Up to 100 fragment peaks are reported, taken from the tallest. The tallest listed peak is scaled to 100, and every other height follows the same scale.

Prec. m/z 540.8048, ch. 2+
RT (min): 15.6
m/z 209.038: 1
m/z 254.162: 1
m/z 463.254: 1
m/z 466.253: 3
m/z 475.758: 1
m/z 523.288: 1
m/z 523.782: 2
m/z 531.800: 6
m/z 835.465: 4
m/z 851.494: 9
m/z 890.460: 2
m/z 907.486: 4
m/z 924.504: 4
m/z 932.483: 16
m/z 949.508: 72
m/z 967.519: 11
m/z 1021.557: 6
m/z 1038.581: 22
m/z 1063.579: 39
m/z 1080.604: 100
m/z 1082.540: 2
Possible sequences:
  RPRRPNGDI (confidence 90%)
Calculated monoisotopic mass: 1079.5948 Da; Share of listed intensity explained: 67%; Backbone bonds with an ion: 3 of 8; Protein: Integrin beta-4 (ITGB4, P16144); Residues: 1663-1671; Observed mass: 1079.595 Da; Residues whose order the peaks leave open: R3-D8
Fragment assignments: b2+ = 254.162, b8-H2O++ = 466.253, parent-H2O++ = 531.800, y8-NH3+ = 907.486, y8+ = 924.504, b8-NH3+ = 932.483, b8+ = 949.508, parent+ = 1080.604

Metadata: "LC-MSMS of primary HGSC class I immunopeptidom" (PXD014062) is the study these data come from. The sample analysed here came from Homo sapiens. Tumor homogenized in CHAPS lysis buffer; MHC class I peptides immunoprecipitated with W6/32 antibody beads, dried; nano-LC C18 56-min gradient on Q Exactive HF, data-dependent top-20 MS/MS. Sample details: material: ovarian tumor tissue; clinical group: high-grade serous ovarian carcinoma; extract: MHC class I immunoprecipitated peptides (W6/32). No digest: the peptides were measured without adding a protease. Spectrometer: Q Exactive HF.